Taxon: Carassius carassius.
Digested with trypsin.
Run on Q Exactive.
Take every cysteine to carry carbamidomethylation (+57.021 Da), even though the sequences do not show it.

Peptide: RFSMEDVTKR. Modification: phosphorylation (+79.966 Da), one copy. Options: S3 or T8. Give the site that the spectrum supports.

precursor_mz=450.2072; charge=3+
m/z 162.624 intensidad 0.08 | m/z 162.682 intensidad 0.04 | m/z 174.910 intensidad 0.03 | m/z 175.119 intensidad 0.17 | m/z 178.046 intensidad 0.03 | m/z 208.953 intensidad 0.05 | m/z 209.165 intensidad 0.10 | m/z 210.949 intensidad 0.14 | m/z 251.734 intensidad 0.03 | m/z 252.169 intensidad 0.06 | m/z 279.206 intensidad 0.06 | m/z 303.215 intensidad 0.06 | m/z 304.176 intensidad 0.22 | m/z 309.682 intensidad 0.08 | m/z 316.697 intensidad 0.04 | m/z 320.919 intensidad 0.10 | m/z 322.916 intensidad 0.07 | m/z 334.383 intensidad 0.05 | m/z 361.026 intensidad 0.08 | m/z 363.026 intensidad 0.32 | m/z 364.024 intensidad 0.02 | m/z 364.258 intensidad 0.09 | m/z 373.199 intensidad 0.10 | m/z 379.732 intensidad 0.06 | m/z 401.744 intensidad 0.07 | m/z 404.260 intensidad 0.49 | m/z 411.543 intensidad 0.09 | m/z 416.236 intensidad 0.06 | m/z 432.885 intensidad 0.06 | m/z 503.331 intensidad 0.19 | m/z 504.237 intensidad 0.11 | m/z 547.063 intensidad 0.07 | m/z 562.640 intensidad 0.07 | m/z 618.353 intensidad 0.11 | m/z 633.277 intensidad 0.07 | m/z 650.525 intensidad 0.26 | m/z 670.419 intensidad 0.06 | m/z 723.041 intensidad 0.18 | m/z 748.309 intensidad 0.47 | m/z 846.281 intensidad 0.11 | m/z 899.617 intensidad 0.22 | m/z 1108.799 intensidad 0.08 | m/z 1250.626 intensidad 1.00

A modification at S3 accounts for y3 at 404.260, y4 at 503.331 and y5 at 618.353, whereas one at T8 does not. The residue carrying it is S3: RFS(ph)MEDVTKR.

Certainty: secure, 99%
Interpreted peaks: 404.260 -> y3, 748.309 -> b6-98, 304.176 -> b2, 503.331 -> y4, 175.119 -> y1, 618.353 -> y5, 846.281 -> b6, 504.237 -> b4-98, 373.199 -> b3-98, 309.682 -> y5(2+), 633.277 -> b5-98, 303.215 -> y2, 252.169 -> y4(2+)